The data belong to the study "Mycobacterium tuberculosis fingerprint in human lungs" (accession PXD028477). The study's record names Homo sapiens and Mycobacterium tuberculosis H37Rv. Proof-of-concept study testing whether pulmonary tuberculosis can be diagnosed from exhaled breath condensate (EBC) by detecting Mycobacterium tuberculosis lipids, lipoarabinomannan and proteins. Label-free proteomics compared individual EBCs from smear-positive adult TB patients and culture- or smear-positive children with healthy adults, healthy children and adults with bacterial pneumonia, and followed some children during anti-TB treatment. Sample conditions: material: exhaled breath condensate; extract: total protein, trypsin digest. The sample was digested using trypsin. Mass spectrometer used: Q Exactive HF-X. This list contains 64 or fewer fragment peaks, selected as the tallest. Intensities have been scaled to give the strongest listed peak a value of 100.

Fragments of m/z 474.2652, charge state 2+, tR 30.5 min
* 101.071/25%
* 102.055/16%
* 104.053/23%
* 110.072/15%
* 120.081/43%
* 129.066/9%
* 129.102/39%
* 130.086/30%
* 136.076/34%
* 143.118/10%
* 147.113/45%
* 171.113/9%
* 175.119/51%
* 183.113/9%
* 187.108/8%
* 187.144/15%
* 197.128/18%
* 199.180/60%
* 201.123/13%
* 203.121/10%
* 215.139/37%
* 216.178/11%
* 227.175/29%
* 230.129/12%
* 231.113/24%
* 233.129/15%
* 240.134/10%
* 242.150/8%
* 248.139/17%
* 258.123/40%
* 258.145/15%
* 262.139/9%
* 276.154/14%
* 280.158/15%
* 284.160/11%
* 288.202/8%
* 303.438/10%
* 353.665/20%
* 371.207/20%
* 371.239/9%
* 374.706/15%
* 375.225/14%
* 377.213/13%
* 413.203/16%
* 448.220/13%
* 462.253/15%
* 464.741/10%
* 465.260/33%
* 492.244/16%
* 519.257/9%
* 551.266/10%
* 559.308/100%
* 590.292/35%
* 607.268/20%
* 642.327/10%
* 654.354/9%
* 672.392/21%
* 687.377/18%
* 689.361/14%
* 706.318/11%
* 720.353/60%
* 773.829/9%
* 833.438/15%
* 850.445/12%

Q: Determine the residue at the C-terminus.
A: K, that is, lysine.

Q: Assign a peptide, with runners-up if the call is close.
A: QFIPSVEK [99%]

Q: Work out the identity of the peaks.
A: y5 559.308 | y1 147.113 | immonium F 120.081 | b2-H2O 258.123 | y1-H2O 129.102 | prec-H2O(2+) 465.260 | y1-NH3 130.086 | a1 101.071 | y6 672.392 | b3-H2O 371.207 | a2 248.139 | immonium E 102.055 | int(PSVE) 413.203 | y4 462.253 | y2-H2O 258.145 | y5(2+) 280.158 | y3 375.225 | y2 276.154 | int(PSV) 284.160 | b6-H2O 654.354
Probably mixed in: GAMVAAWDK/2 at m/z 474.73, with b2 129.066 | y2 262.139 | y3 448.220 | y4 519.257 | y5 590.292 | y6 689.361